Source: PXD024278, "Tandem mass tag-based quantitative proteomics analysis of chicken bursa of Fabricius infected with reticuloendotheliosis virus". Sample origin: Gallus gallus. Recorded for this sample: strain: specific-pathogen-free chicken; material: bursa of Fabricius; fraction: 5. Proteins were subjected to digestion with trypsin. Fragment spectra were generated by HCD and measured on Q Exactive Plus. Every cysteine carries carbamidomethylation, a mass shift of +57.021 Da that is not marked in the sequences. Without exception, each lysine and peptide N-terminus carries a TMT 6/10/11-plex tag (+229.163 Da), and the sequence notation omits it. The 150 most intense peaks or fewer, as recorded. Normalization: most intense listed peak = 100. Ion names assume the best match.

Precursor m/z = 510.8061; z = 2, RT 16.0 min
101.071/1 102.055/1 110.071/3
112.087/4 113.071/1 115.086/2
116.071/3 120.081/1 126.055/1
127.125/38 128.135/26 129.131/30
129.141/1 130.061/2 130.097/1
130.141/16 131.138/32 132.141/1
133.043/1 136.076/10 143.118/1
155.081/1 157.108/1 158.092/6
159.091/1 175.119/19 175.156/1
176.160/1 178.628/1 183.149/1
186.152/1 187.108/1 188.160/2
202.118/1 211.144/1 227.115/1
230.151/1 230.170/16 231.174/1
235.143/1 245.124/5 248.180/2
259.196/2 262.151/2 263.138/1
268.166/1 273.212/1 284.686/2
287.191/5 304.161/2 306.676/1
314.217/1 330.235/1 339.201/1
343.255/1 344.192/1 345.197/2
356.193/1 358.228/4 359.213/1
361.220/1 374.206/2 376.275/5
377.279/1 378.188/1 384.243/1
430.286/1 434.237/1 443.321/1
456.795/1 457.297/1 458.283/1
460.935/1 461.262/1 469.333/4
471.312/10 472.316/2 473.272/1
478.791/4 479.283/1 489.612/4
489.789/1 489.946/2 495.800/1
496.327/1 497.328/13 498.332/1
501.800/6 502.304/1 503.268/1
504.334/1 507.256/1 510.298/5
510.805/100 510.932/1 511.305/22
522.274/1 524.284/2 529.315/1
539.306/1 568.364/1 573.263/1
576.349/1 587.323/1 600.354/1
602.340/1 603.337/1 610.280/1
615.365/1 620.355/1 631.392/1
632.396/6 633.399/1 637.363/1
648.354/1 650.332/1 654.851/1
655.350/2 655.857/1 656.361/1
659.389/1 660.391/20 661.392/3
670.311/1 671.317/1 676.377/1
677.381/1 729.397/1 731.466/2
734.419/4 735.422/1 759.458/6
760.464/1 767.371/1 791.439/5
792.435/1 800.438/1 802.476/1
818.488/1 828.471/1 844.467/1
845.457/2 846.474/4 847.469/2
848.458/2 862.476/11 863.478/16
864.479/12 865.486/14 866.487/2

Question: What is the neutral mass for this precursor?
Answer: Evaluating 2 × (m/z − 1.00728) gives 1019.598 Da.

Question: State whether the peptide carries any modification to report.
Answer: No modifications to list.

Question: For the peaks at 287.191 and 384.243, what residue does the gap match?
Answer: The match is proline (P): gap 97.052, residue mass 97.053.

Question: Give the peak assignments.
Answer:
m/z 510.805: parent²⁺
m/z 127.125: reporter ion
m/z 131.138: reporter ion
m/z 129.131: reporter ion
m/z 128.135: reporter ion
m/z 511.305: parent²⁺ M+1
m/z 660.391: b4
m/z 175.119: y1
m/z 130.141: reporter ion
m/z 230.170: intact tag
m/z 497.328: b3
m/z 136.076: immonium Y
m/z 759.458: b5
m/z 158.092: y1-NH3
m/z 501.800: parent-H2O²⁺
m/z 245.124: y2-NH3
m/z 287.191: b1
m/z 734.419: y6
m/z 112.087: immonium R-NH3
m/z 469.333: a3
m/z 661.392: b4 M+1
m/z 262.151: y2
m/z 259.196: a1
m/z 374.206: internal PLY
m/z 524.284: y4
m/z 502.304: parent-H2O²⁺ M+1
m/z 361.220: y3
m/z 735.422: y6 M+1
m/z 760.464: b5 M+1
m/z 507.256: y4-NH3
m/z 637.363: y5
m/z 344.192: y3-NH3
m/z 384.243: b2
m/z 231.174: intact tag M+1
m/z 498.332: b3 M+1
m/z 157.108: y1-H2O
m/z 132.141: reporter ion M+1
m/z 129.141: reporter ion
m/z 473.272: internal PLYV

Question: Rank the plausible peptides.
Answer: GPLYVSR
Est. probability: 99%
Likely co-fragmented peptide: LQEEAVQQK (3+), giving y1 376.275, b2 471.312, y2 504.334, b3 600.354, y3 632.396, b4 729.397, y4 731.466, b5 800.438